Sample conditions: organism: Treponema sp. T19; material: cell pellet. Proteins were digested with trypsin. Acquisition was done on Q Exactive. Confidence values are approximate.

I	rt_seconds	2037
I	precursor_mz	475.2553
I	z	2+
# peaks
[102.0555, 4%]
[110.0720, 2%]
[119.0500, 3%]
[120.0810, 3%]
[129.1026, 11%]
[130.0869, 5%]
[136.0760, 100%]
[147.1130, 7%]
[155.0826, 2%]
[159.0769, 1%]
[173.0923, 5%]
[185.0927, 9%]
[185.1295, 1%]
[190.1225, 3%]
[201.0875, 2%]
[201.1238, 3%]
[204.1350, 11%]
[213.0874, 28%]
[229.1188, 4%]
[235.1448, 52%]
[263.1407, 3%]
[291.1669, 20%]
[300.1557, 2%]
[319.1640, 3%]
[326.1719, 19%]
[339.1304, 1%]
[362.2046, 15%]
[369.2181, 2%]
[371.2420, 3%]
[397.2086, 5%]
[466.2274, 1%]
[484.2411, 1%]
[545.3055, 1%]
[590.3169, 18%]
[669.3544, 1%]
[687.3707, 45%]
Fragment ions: 129.1026 = y1-H2O | 130.0869 = y1-NH3 | 136.0760 = imm(Y) | 147.1130 = y1 | 159.0769 = int. AS | 173.0923 = y4-NH3++ | 185.0927 = int. PD-CO | 185.1295 = int. LA | 201.1238 = int. DL-CO | 204.1350 = y2 | 213.0874 = int. PD | 229.1188 = int. DL | 235.1448 = a2 | 263.1407 = b2 | 291.1669 = y3 | 300.1557 = int. DLA | 326.1719 = int. PDL | 362.2046 = y4 | 397.2086 = int. PDLA | 484.2411 = int. PDLAS | 590.3169 = y6 | 669.3544 = y7-H2O | 687.3707 = y7
Ranking:
1. YVPDLASGK: very high
PTMs: none; Molecular formula: C43H68N10O14; Calculated monoisotopic mass: 948.4916 Da; Bonds covered: 6 of 8; Protein match: Cyclohex-1-ene-1-carbonyl-CoA dehydrogenase (HMPREF9195_00088, A0AA87THK4); Observed mass: 948.496 Da; Residues the ladder does not order: Y1-V2, D4-L5